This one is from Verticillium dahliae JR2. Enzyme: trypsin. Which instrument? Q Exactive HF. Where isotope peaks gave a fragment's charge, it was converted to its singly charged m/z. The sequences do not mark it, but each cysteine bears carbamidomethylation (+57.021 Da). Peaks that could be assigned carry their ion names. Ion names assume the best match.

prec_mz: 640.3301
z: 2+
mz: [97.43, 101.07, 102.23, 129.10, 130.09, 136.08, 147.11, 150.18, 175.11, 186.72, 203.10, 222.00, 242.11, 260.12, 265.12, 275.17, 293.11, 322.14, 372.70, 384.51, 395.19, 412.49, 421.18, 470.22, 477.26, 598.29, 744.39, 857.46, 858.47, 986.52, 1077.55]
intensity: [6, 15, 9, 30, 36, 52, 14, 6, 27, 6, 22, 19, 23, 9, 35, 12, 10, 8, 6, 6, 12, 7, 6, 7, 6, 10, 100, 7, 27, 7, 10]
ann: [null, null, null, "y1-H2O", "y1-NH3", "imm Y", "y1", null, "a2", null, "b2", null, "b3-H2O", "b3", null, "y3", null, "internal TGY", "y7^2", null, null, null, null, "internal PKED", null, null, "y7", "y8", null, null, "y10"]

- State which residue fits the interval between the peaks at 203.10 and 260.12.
  It works out to 57.02, which fits glycine (G) (residue mass 57.02).

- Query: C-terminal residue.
  The residue is lysine (K).

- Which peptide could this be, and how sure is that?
  TTGYLPKEDGAK (prob. 0.99)

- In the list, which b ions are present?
  b2 and b3.

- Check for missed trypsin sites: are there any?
  After K7; 1 in total.